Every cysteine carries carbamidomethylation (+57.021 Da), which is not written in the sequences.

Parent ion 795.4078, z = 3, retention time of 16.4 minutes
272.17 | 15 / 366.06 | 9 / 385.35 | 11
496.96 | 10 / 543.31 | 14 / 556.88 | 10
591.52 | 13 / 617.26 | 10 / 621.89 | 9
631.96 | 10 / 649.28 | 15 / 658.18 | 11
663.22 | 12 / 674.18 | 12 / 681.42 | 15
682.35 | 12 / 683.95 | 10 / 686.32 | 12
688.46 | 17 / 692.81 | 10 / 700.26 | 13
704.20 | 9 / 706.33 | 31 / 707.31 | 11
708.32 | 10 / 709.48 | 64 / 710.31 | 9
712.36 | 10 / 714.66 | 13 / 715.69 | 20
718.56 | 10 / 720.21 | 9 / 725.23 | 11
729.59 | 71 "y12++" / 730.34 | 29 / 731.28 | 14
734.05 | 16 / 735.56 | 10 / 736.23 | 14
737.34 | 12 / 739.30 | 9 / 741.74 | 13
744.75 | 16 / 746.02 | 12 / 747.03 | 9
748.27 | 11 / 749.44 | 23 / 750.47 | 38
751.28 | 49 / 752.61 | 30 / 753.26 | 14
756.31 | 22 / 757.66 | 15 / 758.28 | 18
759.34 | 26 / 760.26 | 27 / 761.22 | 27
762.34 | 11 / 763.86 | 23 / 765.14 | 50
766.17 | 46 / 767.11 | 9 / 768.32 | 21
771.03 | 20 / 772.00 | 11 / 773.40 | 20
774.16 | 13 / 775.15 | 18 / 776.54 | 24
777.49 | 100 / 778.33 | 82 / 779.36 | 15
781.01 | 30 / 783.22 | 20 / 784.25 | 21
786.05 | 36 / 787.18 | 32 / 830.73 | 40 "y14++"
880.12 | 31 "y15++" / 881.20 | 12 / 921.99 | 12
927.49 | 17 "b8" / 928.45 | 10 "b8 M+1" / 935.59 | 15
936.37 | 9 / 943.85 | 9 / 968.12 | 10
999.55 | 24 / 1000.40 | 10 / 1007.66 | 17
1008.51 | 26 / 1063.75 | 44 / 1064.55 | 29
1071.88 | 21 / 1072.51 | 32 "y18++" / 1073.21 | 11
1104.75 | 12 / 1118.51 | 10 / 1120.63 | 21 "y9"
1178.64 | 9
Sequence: LKQQQVSDHISQPYGSEQRR [99%]
Modifications: none
Theoretical neutral mass: 2383.1993 Da
Precursor mass error: +1.0 ppm
Share of listed intensity explained: 11%
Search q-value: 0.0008
Protein: Interleukin-6 receptor subunit beta (Il6st, Q00560)
Protein positions: 846-865
Organism: Mus musculus
Residues the ladder does not order: L1-K2, S7-D8, H9-S11, Q12-R20

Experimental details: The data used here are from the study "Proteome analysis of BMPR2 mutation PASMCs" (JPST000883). Sample origin: Mus musculus. Sample conditions: material: pulmonary artery smooth muscle cells; treatment: hypoxia. Peptides were produced with trypsin as the protease. Instrument for these spectra: Orbitrap Fusion ETD. Fragment m/z values are accurate only to about 0.5.